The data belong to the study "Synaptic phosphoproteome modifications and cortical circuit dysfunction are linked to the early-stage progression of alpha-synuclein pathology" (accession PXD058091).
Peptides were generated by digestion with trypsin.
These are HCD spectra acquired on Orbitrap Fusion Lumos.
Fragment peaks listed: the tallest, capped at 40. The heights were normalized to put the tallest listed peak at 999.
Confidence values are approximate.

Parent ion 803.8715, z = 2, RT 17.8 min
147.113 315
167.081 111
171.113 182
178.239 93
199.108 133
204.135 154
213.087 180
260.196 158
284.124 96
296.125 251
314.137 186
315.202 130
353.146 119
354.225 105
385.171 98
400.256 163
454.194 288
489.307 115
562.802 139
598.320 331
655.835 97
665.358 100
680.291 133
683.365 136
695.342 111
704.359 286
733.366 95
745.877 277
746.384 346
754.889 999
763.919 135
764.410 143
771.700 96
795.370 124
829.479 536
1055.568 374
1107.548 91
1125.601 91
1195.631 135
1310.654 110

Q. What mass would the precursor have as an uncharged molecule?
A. 1605.728 Da [(m/z − 1.00728) × 2].

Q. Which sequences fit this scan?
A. TPDAS(+79.97)PEPKDQTLK
Posterior probability: 99%

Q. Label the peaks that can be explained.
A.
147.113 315 y1
167.081 111 ?
171.113 182 a2
178.239 93 ?
199.108 133 b2
204.135 154 ?
213.087 180 internal-PD
260.196 158 y2
284.124 96 internal-PDA
296.125 251 b3-H2O
314.137 186 b3
315.202 130 ?
353.146 119 ?
354.225 105 ?
385.171 98 b4
400.256 163 ?
454.194 288 b5-H3PO4
489.307 115 y4
562.802 139 y10-H3PO4++
598.320 331 y11-H3PO4++
655.835 97 y12-H3PO4++
665.358 100 ?
680.291 133 b7-H3PO4
683.365 136 ?
695.342 111 ?
704.359 286 y13-H3PO4++
733.366 95 ?
745.877 277 ?
746.384 346 ?
754.889 999 precursor-H3PO4++
763.919 135 ?
764.410 143 ?
771.700 96 ?
795.370 124 ?
829.479 536 y7
1055.568 374 y9
1107.548 91 ?
1125.601 91 ?
1195.631 135 y11-H3PO4
1310.654 110 y12-H3PO4

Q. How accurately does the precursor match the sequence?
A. -0.2 ppm, based on a calculated m/z of 803.8716.

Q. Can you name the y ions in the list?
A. y1, y2, y4, y7 and y9.

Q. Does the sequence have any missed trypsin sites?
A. The number of missed sites is 1: after K9.